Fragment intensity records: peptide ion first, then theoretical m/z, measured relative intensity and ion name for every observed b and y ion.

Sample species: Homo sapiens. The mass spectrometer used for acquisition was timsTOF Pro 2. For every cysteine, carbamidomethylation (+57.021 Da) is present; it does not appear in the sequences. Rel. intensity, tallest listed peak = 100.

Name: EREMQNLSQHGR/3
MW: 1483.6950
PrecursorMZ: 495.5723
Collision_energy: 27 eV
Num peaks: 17
232.140 32 y2
349.191 33 y6^2+
369.199 37 y3
394.671 55 b6^2+
415.194 40 b3
451.213 43 b7^2+
497.258 50 y4
535.762 45 y9^2+
546.234 68 b4
584.290 100 y5
674.293 40 b5
697.374 31 y6
788.336 73 b6
811.417 10 y7
901.420 28 b7
988.452 25 b8
1116.510 17 b9

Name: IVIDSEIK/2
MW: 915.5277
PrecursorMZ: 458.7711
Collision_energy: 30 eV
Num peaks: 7
260.197 34 y2
476.271 32 y4
528.303 25 b5
591.298 45 y5
657.345 20 b6
704.383 100 y6
803.451 20 y7

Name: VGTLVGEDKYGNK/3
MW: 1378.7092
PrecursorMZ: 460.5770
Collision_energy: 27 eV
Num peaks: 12
455.717 71 y8^2+
481.241 52 y4
505.251 43 y9^2+
561.793 48 y10^2+
609.336 27 y5
612.317 62 y11^2+
640.828 34 y12^2+
724.362 57 y6
853.405 44 y7
910.427 100 y8
1009.495 68 y9
1122.579 56 y10

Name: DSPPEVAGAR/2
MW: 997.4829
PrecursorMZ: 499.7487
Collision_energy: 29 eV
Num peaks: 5
374.215 40 y4
473.283 61 y5
602.326 57 y6
699.378 100 y7
796.431 43 y8

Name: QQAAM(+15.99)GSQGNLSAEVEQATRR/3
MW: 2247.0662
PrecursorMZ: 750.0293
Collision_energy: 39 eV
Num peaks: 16
257.124 33 b2
316.185 74 y5^2+
328.162 34 b3
546.234 36 b5
573.797 34 y10^2+
603.256 7 b6
630.339 82 y11^2+
631.363 43 y5
715.871 94 y13^2+
779.900 35 y14^2+
823.416 48 y15^2+
851.927 100 y16^2+
925.445 74 y17^2+
960.963 50 y18^2+
996.482 36 y19^2+
1259.670 45 y11